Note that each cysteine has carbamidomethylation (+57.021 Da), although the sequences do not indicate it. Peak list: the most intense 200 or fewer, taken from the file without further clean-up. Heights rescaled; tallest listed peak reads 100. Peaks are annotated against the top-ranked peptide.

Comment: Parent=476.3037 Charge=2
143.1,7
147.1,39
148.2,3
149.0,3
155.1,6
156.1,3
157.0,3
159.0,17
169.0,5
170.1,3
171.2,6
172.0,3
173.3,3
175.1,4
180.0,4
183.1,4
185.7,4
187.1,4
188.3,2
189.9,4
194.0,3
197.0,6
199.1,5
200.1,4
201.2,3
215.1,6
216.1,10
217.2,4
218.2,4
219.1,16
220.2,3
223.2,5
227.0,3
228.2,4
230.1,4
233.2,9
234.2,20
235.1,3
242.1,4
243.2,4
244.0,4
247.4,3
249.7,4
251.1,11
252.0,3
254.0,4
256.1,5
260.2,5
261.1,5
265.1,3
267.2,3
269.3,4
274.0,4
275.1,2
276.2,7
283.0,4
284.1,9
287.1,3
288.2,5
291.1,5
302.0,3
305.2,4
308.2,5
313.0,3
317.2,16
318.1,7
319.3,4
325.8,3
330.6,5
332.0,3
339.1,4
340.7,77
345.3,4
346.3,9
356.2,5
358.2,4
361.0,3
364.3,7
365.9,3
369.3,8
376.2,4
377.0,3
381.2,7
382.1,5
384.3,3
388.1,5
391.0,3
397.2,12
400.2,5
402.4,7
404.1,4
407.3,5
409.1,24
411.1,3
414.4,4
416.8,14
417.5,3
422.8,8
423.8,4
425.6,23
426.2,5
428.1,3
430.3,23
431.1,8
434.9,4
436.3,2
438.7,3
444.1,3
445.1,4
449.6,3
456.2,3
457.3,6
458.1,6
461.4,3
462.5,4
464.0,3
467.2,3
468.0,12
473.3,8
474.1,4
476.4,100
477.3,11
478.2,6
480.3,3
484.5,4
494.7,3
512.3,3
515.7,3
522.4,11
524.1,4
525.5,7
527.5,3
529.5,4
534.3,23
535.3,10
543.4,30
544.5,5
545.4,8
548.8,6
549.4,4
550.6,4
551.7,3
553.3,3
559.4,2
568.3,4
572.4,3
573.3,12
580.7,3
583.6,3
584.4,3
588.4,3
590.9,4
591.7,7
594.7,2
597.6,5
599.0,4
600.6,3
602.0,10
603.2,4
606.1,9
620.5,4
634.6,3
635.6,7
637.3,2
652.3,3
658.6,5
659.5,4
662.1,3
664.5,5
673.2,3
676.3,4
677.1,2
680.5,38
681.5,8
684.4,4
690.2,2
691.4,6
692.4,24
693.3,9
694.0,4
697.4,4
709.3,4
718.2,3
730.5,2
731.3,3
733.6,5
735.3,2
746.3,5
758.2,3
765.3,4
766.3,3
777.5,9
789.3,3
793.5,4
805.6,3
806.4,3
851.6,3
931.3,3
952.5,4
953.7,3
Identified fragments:
y1 147.1
b2 159.0
y2 260.2
y3 317.2
y6^2 340.7
a4 381.2
y7^2 397.2
b4 409.1
y8^2 425.6
y4 430.3
y4 M+1 431.1
b5 522.4
y5 543.4
y5 M+1 544.5
y6 680.5
y6 M+1 681.5
b7 692.4
b7 M+1 693.3
y7 793.5
Proposed peptides:
- TGIHILGIK - high, 99%
Chemical formula: C44H78N12O11
Calculated mass: 950.5913 Da
Error: +1.6 ppm
Intensity explained: 29%
Measured neutral mass: 950.593 Da

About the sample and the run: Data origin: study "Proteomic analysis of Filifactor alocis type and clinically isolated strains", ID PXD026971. The origin of the sample is Filifactor alocis. Recorded for this sample: material: cells; medium: fastidious anaerobe agar; time: 3 days; extract: tryptic digest (PreOmics iST). Enzymatic digestion was performed using trypsin. Fragmentation was carried out by HCD, with Orbitrap Fusion as the instrument. Fragment masses are of low resolution, good to about 0.5 m/z.